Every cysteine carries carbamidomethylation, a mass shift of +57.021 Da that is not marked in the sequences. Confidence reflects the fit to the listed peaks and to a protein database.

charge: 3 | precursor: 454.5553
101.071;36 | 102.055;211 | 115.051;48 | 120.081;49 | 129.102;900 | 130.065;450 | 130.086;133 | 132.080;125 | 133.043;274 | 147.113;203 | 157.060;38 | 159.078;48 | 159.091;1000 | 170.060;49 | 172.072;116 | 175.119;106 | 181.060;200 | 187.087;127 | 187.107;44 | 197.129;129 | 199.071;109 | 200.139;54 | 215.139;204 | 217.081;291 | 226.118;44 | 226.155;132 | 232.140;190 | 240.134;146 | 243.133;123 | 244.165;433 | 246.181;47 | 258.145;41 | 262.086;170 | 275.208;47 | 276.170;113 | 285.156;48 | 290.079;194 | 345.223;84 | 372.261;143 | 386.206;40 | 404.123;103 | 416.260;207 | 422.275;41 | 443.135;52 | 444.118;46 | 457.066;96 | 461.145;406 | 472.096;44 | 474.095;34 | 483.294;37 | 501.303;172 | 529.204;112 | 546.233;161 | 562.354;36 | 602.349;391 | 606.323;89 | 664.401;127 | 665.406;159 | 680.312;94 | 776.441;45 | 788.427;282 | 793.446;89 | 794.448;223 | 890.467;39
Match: CENGIWTEKPK
Estimated confidence: 0.99
Calculated mass: 1360.6445 Da
Precursor mass error: -0.3 ppm
Matched intensity: 57%
Backbone bonds with an ion: 9 of 10
Neutral mass: 1360.644 Da
Specificity: one end was not made by the enzyme
Assigned peaks: 147.113 -> y1, 244.165 -> y2, 372.261 -> y3, 501.303 -> y4, 602.349 -> y5, 788.427 -> y6, 290.079 -> b2, 404.123 -> b3, 461.145 -> b4, 129.102 -> y1-H2O, 130.086 -> y1-NH3, 226.155 -> y2-H2O, 483.294 -> y4-H2O, 386.206 -> y6-NH3++, 443.135 -> b4-H2O, 444.118 -> b4-NH3, 133.043 -> a1, 262.086 -> a2, 172.072 -> int(NG), 240.134 -> int(EK-H2O), 258.145 -> int(EK), 285.156 -> int(NGI), 102.055 -> imm(E), 159.091 -> imm(W)

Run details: Proteolytic enzyme: trypsin. The instrument was Q Exactive Plus.